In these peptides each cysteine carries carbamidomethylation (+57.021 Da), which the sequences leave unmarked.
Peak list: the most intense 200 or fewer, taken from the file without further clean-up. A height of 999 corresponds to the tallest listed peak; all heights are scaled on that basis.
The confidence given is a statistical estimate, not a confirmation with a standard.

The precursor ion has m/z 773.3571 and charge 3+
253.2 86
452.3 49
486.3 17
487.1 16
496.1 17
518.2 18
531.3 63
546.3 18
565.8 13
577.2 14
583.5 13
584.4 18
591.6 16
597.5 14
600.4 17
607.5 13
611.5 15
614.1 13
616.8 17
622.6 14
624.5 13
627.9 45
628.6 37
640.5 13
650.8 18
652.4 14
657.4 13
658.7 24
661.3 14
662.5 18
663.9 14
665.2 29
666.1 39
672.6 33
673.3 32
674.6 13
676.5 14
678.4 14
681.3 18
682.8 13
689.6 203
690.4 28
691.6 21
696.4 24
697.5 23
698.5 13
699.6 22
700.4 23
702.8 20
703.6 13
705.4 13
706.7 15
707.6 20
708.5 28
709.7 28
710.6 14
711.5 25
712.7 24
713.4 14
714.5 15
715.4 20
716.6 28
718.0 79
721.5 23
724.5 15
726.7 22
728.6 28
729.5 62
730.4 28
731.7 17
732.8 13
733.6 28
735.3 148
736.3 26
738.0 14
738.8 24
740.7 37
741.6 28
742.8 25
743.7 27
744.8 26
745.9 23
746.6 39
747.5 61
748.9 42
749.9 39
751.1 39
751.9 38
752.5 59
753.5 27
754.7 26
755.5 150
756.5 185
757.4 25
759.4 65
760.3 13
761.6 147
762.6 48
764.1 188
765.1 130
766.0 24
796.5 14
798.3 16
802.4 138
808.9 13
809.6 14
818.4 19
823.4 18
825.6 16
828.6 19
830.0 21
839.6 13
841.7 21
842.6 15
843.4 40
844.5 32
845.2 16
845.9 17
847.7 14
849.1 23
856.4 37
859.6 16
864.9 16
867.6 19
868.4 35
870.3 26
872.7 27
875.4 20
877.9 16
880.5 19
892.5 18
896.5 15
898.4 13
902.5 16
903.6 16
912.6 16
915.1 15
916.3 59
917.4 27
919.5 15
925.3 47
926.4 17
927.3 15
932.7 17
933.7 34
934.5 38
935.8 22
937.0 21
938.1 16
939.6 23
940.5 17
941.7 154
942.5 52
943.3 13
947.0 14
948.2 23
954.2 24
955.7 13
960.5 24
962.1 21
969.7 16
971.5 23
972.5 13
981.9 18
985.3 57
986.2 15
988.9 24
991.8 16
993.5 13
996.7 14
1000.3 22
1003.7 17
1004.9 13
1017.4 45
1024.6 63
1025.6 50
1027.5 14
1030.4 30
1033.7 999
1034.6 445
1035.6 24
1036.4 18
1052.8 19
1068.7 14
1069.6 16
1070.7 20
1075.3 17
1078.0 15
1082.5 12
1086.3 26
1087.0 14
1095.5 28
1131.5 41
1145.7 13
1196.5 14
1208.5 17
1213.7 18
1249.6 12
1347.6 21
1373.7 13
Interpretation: DHPSPQEQAEEVKEFDAAYK
Est. probability: 0.99
Other possibilities: none found
PTMs: none; Formula: C101H148N26O37; Explained intensity: 28%; Bonds covered: 7 of 19; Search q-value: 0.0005; Protein: Mitochondrial pyruvate carrier (A0A8W8JL13); Protein positions: 82-101; Taxon: Magallana gigas; Precursor neutral mass: 2317.049 Da; Order taken from the database: P3-S4, P5-E7, Q8-V12, E14-D16, A17-K20
Peaks accounted for: b2 (253.2); y4 (452.3); y18³⁺ (689.6); y19³⁺ (735.3); y13-H2O²⁺ (755.5); y13²⁺ (764.1); y7 (843.4); y16²⁺ (941.7); y8 (971.5); y8 iso1 (972.5); y18²⁺ (1033.7); b12 (1347.6)

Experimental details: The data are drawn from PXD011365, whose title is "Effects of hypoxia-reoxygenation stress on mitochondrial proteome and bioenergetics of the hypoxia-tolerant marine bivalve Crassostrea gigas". Organism(s): Magallana gigas. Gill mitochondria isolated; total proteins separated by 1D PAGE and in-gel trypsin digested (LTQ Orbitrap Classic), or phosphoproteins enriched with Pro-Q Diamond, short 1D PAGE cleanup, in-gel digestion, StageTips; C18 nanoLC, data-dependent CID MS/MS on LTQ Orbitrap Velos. Conditions of this sample: material: gill mitochondria; extract: phosphoprotein-enriched mitochondrial proteins. The digestion used trypsin. Ion dissociation was performed by CID. Fragment tolerance: 0.5 m/z.